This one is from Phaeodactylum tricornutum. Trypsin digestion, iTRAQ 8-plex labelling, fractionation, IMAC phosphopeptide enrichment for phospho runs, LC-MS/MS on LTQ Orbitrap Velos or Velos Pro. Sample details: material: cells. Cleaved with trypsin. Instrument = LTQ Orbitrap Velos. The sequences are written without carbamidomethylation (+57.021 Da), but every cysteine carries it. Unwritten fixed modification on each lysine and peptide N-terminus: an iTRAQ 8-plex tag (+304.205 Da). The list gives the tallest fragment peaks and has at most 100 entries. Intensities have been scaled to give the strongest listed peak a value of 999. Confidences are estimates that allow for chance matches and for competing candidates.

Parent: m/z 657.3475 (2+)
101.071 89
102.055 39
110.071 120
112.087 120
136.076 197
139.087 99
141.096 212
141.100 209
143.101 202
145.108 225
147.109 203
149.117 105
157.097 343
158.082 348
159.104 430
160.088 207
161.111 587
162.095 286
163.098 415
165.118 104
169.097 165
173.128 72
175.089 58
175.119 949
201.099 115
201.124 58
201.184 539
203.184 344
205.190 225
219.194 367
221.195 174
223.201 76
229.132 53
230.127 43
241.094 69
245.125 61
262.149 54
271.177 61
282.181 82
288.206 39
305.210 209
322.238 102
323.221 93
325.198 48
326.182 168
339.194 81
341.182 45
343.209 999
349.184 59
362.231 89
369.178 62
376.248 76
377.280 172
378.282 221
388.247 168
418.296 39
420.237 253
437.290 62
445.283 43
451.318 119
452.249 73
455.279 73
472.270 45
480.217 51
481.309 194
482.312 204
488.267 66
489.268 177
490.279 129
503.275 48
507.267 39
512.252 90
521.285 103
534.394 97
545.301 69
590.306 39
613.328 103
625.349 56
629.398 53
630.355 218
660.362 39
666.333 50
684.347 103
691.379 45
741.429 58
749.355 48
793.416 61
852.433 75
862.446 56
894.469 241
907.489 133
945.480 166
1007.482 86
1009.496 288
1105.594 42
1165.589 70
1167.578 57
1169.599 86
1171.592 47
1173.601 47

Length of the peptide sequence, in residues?
9 residues long.

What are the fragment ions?
175.119 [y1 +R] | 262.149 [y2 +S] | 349.184 [y3 +S] | 630.355 [y6 +PAL] | 793.416 [y7 +Y] | 894.469 [y8 +T] | 420.237 [b1 +D] | 521.285 [b2 +T] | 684.347 [b3 +Y] | 852.433 [b5 +PA] | 245.125 [y2-NH3] | 613.328 [y6-NH3] | 503.275 [b2-H2O] | 666.333 [b3-H2O] | 112.087 [R-NH3 immonium] | 136.076 [Y immonium] | 305.210 [cleaved tag]

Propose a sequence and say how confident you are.
DTYPALSSR
Match probability: 0.90

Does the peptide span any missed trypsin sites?
Zero missed sites.

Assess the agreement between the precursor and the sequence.
Since the calculated m/z is 657.3538, the error works out to -9.5 ppm.

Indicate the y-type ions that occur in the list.
y1, y2, y3, y6, y7 and y8.

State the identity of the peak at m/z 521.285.
The peak at m/z 521.285 is assigned to b2, which represents the first 2 residues (DT), charge 1+.